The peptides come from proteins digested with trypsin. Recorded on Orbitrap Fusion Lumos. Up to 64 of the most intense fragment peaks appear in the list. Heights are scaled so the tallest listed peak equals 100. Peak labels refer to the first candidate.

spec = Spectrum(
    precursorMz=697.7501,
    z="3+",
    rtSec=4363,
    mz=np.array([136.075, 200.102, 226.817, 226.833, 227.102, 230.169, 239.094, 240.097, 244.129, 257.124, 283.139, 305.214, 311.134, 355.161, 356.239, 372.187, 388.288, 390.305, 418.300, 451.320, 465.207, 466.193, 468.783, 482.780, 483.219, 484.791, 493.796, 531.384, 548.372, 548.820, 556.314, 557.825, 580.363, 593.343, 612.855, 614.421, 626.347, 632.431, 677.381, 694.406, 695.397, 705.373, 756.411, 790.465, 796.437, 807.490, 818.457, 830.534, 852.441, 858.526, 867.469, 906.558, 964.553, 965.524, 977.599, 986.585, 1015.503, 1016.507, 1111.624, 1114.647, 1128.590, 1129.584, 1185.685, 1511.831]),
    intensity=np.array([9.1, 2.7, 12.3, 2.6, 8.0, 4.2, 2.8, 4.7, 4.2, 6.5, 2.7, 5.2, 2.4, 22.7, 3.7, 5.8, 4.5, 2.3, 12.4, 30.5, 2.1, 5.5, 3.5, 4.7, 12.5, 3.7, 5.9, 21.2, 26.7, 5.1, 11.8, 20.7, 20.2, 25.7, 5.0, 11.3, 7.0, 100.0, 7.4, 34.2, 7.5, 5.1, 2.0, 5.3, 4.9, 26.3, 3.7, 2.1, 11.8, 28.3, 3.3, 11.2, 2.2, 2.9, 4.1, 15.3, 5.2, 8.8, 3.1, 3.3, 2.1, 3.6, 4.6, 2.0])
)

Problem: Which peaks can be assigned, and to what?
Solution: internal-QA (200.102) | internal-PE (227.102) | internal-QQ (257.124) | cleaved tag (305.214) | internal-PEQ (355.161) | a1 (390.305) | b1 (418.300) | y1 (451.320) | internal-PEQQ (483.219) | b2 (531.384) | y2 (580.363) | b3-H2O (614.421) | b3 (632.431) | y3-NH3 (677.381) | y3 (694.406) | y4-NH3 (790.465) | y4 (807.490) | a5 (830.534) | b5 (858.526) | y5 (906.558) | y6 (977.599) | b6 (986.585) | b7 (1114.647) | b8 (1185.685)

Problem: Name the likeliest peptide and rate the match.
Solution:
#1 [+304.2071]-LLTPEQQAVLNEK[+304.2071] 99%
Likely interfering peptide: [+304.2071]-YASPEYIQATLPK[+304.2071]/3 at m/z 697.06, with y2 (548.372) | b3 (626.347) | b5 (852.441) | b6 (1015.503) | b7 (1128.590)